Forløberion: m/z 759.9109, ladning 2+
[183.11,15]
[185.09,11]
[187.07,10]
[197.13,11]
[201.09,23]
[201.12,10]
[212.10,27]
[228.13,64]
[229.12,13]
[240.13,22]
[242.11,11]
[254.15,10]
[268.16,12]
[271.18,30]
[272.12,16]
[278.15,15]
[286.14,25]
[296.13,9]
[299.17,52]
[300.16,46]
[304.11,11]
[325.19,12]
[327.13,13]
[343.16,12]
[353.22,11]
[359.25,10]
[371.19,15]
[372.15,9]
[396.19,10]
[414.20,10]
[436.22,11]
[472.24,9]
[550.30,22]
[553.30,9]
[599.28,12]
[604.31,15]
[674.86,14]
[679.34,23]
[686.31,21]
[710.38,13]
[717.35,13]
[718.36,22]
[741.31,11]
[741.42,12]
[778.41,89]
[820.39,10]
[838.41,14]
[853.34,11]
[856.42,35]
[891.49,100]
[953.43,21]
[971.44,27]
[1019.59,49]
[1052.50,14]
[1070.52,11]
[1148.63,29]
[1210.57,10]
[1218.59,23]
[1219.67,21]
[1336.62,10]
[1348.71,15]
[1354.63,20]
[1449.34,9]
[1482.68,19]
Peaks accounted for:
ion	m/z
int(AEA)	272.12
b(3)	300.16
b(4)	371.19
y(4)	550.30
y(11) 2+	674.86
y(5)	679.34
y(12) 2+	710.38
b(7)	741.42
y(6)	778.41
y(7)	891.49
y(8)	1019.59
y(9)	1148.63
y(10)	1219.67
y(11)	1348.71
First choice: VAEAEKIVEFIDR
Confidence in the match: 99%
Mods: none | Precursor mass error: -1.1 ppm | Share of listed intensity explained: 36% | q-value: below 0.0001 | From protein: Serine hydroxymethyltransferase (glyA, Q8KC36) | Residues: 391-403 | Organism: Chlorobaculum tepidum | Order not fixed by the main ion series: F10-R13

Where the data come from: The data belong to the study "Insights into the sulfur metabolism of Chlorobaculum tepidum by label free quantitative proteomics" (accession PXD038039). This one is from Chlorobaculum tepidum TLS. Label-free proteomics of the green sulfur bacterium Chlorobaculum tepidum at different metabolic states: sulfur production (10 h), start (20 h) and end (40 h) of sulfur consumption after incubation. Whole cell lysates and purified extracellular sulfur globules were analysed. Conditions of this sample: material: whole cell lysate; time: 40 hours post incubation. Enzyme: trypsin. Fragmentation = HCD.